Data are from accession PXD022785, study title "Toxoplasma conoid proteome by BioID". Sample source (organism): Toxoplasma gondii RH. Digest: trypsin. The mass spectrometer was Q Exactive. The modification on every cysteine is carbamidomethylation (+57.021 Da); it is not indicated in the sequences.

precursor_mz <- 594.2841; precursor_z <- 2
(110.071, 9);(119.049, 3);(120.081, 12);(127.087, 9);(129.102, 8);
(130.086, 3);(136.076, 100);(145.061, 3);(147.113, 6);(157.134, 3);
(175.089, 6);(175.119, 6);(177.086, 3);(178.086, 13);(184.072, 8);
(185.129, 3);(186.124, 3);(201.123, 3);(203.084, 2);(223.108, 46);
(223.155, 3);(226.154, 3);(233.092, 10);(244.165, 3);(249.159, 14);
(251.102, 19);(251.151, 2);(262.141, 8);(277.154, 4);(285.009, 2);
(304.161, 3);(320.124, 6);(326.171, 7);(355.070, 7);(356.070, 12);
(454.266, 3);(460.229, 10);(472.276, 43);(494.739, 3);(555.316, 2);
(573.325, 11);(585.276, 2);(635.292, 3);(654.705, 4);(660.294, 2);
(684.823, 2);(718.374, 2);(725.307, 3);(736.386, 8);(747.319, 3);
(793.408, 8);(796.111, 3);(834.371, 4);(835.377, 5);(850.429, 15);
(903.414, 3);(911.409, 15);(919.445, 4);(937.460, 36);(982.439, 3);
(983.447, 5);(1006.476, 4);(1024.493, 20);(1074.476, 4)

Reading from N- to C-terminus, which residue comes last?
Lysine, K.

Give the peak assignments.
[(129.102, "y1-H2O"), (130.086, "y1-NH3"), (136.076, "Imm-Y"), (145.061, "internal-SG"), (147.113, "y1"), (223.108, "a2"), (233.092, "b2-H2O"), (251.102, "b2"), (262.141, "y2"), (320.124, "b3-H2O"), (326.171, "internal-PLD"), (454.266, "y4-H2O"), (460.229, "y9-H2O 2+"), (472.276, "y4"), (555.316, "y5-H2O"), (573.325, "y5"), (585.276, "precursor-H2O 2+"), (718.374, "y6-H2O"), (736.386, "y6"), (793.408, "y7"), (850.429, "y8"), (919.445, "y9-H2O"), (937.460, "y9"), (1006.476, "y10-H2O"), (1024.493, "y10")]

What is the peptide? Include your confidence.
YSSGGYTPLDK
Confidence in the match: 99%

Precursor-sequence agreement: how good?
Theory gives m/z 594.2826; the error is then +2.5 ppm.

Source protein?
CDP-alcohol phosphatidyltransferase superfamily protein (BN1205_072950, B9QAV9), residues 20 to 30.

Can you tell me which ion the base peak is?
m/z 136.076 = Imm-Y; the immonium ion of tyrosine.